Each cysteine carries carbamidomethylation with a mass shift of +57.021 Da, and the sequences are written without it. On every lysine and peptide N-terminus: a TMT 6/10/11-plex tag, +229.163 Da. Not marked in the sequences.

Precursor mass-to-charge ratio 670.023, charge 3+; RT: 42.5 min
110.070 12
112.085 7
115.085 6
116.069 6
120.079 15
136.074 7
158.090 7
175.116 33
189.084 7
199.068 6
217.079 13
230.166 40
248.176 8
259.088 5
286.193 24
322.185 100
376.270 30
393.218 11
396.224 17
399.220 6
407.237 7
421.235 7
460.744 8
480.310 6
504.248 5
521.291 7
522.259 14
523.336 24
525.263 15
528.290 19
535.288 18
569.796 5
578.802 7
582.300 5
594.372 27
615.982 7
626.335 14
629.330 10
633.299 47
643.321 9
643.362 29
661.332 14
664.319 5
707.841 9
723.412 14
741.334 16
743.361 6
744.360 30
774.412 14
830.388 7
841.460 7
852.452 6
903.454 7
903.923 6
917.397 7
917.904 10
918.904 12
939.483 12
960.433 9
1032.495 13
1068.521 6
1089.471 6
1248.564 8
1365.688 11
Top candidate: ARADPTVESEEAFK, 99%
Chemical formula: C82[13C]8H144N20[15N]2O29
Monoisotopic mass: 2007.0679 Da
Backbone bonds with an ion: 9 of 13
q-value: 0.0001
Protein match: Mortality factor 4-like protein 2 (Morf4l2, Q9R0Q4)
Location: 103-116
Organism: Mus musculus
Measured neutral mass: 2007.047 Da
Explained peaks: y1 = 376.270, y2 = 523.336, y3 = 594.372, y4 = 723.412, y5 = 852.452, y6 = 939.483, y7 = 1068.521, y10 = 1365.688, b4 = 643.362, b4 2+ = 322.185, b6 = 841.460, b6 2+ = 421.235, b8 2+ = 535.288, b9 2+ = 578.802, b10 2+ = 643.321, b11 2+ = 707.841, b12 2+ = 743.361, b4-NH3 = 626.335, b9-H2O 2+ = 569.796, internal ES-CO = 189.084, internal ES-H2O = 199.068, internal ES = 217.079, internal EE = 259.088, R-NH3 immonium = 112.085, F immonium = 120.079, cleaved tag = 230.166

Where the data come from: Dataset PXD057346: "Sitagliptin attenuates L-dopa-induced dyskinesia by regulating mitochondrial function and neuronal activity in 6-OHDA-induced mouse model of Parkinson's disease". Organism(s): Mus musculus. Sample details: run type: fraction series; material: striatum; mixed conditions: vehicle + L-dopa and sitagliptin + L-dopa; fraction: fraction 01. Protease for the digest: trypsin. Data were collected with HCD fragmentation on Orbitrap Exploris 240.